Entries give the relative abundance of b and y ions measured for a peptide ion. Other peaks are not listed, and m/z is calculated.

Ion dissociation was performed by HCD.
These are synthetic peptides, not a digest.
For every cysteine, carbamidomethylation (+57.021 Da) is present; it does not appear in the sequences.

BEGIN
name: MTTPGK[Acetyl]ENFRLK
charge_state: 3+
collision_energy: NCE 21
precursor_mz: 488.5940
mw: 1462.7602
       m/e        int      label
   233.095        170         b2
   334.143         20         b3
   488.782        410       y7++
   517.293         40       y8++
   565.819        929       y9++
   616.343        999      y10++
   666.867        759      y11++
END

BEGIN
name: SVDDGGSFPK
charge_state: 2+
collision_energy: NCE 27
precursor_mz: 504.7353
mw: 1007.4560
       m/e        int      label
   147.113         20         y1
   187.108        350         b2
   244.166        140         y2
   302.135         60         b3
   391.234         20         y3
   417.162         10         b4
   461.219         10       y9++
   478.266         10         y4
   535.287         30         y5
   592.309        140         y6
   707.336        150         y7
   822.363        999         y8
END

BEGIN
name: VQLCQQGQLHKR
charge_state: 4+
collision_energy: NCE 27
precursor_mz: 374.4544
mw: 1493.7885
       m/e        int      label
   175.119        270         y1
   220.640         80       y3++
   228.134        979         b2
   277.182        110       y4++
   303.214        280         y2
   341.218        509         b3
   369.722        999       y6++
   385.533         50      y9+++
   433.751        140       y7++
   440.273        430         y3
   497.781         30       y8++
   501.249        130         b4
   553.357        280         y4
   577.796         70       y9++
   629.308         60         b5
   681.415         30         y5
   738.437         50         y6
END

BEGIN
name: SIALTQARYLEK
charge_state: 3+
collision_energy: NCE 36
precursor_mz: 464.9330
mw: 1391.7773
       m/e        int      label
   147.113        639         y1
   201.123        629         b2
   272.160         50         b3
   276.155        170         y2
   389.239         60         y3
   390.224         60       y6++
   454.253         40       y7++
   504.777        470       y8++
   552.303        120         y4
   561.319        260       y9++
   596.838        330      y10++
   708.404        110         y5
   779.441        440         y6
   907.500        470         y7
  1008.547        999         y8
END

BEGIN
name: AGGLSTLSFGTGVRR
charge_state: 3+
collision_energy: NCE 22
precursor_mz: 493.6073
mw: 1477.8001
       m/e        int      label
   129.066         60         b2
   186.087         50         b3
   299.171         60         b4
   386.203         20         b5
   440.243         70       y8++
   496.785        100       y9++
   547.309        230      y10++
   590.825        999      y11++
   647.367         80      y12++
   675.878        310      y13++
   704.389        280      y14++
END

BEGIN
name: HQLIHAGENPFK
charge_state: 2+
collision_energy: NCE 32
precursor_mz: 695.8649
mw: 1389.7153
       m/e        int      label
   147.113        150         y1
   266.125        999         b2
   294.181        110         y2
   350.698         30       b6++
   379.209        480         b3
   391.234        490         y3
   443.730         60       b8++
   450.222        100       y8++
   492.293        360         b4
   500.752        769       b9++
   505.277        200         y4
   506.764         30       y9++
   549.278        410      b10++
   622.812         60      b11++
   627.336        220      y11++
   629.352        170         b5
   634.320         40         y5
   691.341        310         y6
   700.389        140         b6
   757.410         30         b7
   762.378        380         y7
   886.453        120         b8
   899.437        669         y8
  1000.496        350         b9
  1012.521        380         y9
  1125.605        699        y10
  1244.617         40        b11
  1253.664        140        y11
END